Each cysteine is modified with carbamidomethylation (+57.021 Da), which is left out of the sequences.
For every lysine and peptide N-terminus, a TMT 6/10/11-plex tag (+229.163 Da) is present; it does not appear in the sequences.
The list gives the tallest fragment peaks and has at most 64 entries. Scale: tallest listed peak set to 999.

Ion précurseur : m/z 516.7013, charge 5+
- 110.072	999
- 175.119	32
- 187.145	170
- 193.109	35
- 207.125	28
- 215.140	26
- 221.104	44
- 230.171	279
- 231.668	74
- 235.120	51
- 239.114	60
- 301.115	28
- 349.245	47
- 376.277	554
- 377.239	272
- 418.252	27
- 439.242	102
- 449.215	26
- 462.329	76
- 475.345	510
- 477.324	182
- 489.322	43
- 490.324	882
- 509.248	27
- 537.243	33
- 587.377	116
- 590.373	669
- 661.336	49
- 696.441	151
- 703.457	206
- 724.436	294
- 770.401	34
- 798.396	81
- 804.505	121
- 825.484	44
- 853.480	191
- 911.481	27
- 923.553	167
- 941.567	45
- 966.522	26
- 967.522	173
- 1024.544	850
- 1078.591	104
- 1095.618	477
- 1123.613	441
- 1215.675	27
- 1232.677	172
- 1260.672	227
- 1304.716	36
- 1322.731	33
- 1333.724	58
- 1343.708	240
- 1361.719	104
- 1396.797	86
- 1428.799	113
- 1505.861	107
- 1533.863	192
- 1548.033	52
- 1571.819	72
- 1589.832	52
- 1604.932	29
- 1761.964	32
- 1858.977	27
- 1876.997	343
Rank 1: TSNEHLQKHVEDLLTK - 99%
PTMs: only the fixed ones
Formula: C105[13C]12H194N27[15N]3O34
Cleavages seen: 10 of 15
Source protein: Nucleoprotein TPR (TPR, P12270)
Species: Homo sapiens
Neutral mass: 2578.470 Da
Stretches of unproven order: T1-S2, N3-E4, Q7-K8, V10-E11
Assignments: y1 +K at 376.28 | y2 +T at 477.32 | b2 +TS at 418.25 | b4 +NE at 661.34 | b5 +H at 798.40 | b6 +L at 911.48 | b8 +QK at 1396.80 | b9 +H at 1533.86 | b11 +VE at 1761.96 | b12 +D at 1877.00 | b12-H2O at 1858.98 | a5 at 770.40 | a9 at 1505.86 | imm. H at 110.07 | intact tag at 230.17

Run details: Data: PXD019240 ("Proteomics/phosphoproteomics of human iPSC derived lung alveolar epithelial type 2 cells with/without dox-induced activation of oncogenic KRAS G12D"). This one is from Homo sapiens. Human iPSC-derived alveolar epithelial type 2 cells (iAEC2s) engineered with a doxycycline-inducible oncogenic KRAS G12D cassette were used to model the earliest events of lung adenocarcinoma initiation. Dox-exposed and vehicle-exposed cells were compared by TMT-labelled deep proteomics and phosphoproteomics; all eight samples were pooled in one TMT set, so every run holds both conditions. Sample details: strain: iPSC line with NKX2-1 GFP and SFTPC tdTomato reporters; material: iPSC-derived alveolar epithelial type 2 cells; genotype: doxycycline-inducible KRAS G12D in AAVS1; extract: whole proteome; tmt mix: doxycycline vs vehicle. Digestion enzyme: trypsin. The instrument used was Q Exactive HF-X. Peaks come from MaxQuant's processed lists, in which most multiply charged fragments are given as 1+.